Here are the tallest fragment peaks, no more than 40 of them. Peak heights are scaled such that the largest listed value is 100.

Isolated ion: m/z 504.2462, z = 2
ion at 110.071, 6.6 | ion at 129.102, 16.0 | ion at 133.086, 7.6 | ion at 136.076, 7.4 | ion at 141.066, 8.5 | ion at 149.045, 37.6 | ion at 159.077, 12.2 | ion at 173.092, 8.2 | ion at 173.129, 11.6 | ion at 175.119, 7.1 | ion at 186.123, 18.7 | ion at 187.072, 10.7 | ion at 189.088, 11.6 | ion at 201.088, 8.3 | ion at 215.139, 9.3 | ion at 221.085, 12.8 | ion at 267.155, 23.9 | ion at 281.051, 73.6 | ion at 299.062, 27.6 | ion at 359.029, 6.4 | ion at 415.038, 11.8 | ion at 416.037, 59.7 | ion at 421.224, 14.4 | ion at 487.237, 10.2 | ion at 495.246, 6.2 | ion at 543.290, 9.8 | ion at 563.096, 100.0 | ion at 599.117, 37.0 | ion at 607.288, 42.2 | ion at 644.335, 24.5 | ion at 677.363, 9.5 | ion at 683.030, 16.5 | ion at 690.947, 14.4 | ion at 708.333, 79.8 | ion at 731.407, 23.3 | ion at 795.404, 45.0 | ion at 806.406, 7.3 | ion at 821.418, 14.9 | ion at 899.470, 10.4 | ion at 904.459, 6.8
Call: GEITGEVRM(ox) 0.65 / GELTGEVRM(ox) 0.35
Measured neutral mass: 1006.478 Da
Ions assigned, assuming the first: 421.224 -> y(3) | 607.288 -> y(5) | 708.333 -> y(6) | 821.418 -> y(7) | 187.072 -> b(2) | 543.290 -> y(5)-CH4SO | 644.335 -> y(6)-CH4SO | 159.077 -> a(2) | 495.246 -> precursor-H2O++

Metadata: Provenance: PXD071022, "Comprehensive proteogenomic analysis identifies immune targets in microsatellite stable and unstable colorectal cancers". This sample is of Homo sapiens origin. The sample: material: primary tumor tissue (colon); clinical group: colorectal adenocarcinoma; extract: HLA class I peptides (W6/32 immunoprecipitation). The peptides were analyzed without enzymatic digestion. Instrument: Orbitrap Ascend.